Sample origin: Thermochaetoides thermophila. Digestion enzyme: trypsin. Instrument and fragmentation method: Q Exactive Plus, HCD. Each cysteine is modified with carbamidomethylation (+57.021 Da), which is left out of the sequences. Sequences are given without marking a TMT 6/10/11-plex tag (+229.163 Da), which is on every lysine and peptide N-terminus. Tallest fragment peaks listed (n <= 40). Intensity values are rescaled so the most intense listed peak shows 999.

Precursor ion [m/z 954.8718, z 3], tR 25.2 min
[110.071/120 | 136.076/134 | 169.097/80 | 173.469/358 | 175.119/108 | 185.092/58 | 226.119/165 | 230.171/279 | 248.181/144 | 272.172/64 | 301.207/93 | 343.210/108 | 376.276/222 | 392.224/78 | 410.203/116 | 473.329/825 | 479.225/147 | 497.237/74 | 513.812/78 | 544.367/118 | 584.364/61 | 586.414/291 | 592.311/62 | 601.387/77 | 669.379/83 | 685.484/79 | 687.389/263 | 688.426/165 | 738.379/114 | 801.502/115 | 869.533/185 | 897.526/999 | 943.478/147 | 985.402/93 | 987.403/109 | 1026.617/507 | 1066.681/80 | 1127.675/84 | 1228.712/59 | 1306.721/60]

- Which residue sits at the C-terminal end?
  Lysine, i.e. K.

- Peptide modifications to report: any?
  No, none.

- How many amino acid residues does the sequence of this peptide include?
  23 residues in total.

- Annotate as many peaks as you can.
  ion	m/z
b(7)	897.526
y(2)	473.329
y(7)	1026.617
tag ion	230.171
b(5)	687.389
y(1)	376.276
a(7)	869.533
int(PQ)	226.119
y(4)	688.426
int(PPSQ)	410.203
y(5)	801.502
b(1)	301.207
b(5)-18	669.379
y(7)(2+)	513.812
y(3)	601.387
int(PPSQS)	497.237
y(3)-17	584.364
b(11)	1306.721
y(9)	1228.712
int(PS)	185.092

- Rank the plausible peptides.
  APTSTPLPPSQSIQTTPQLSQPK, very strong, 99%

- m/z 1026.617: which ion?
  m/z 1026.617 represents y(7), namely the last 7 residues (PQLSQPK), charge 1+.

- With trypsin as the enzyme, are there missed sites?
  No site was missed.